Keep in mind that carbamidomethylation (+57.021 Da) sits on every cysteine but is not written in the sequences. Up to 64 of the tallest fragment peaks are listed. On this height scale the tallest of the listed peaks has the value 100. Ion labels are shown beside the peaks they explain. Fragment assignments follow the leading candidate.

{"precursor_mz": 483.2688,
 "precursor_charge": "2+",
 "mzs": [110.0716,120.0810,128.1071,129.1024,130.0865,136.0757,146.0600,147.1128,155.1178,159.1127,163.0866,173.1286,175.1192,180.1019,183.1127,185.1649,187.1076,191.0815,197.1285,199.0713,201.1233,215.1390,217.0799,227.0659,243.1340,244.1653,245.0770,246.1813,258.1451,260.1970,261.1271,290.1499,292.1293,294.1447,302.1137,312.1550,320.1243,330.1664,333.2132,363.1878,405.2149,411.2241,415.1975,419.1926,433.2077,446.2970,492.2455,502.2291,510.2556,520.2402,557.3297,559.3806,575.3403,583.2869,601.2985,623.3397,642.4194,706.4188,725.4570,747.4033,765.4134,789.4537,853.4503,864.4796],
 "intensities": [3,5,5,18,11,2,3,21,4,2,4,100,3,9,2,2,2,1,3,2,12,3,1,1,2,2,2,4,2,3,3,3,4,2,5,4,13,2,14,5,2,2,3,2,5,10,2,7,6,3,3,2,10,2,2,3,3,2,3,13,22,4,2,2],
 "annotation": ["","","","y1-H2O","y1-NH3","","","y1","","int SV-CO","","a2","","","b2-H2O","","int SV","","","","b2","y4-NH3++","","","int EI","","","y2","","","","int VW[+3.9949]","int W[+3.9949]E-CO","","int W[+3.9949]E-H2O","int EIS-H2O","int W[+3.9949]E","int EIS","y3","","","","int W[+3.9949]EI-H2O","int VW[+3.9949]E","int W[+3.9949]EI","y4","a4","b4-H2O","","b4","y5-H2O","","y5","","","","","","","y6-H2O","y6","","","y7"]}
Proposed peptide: TVW[+3.9949]EISVK, 0.90
Modified residues: oxidation to kynurenine on W3
Calculated monoisotopic mass: 964.5229 Da

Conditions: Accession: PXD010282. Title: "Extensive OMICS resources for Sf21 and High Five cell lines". The study covers Spodoptera frugiperda and Trichoplusia ni. Experimental condition: strain: Sf21; material: cells; extract: tryptic peptides, high pH reversed-phase prefractionated; method: MaxQuant Andromeda peak list, HCD FTMS. Proteolysis was carried out with trypsin. The peak lists were processed by MaxQuant, which moves fragments of known charge to their 1+ m/z.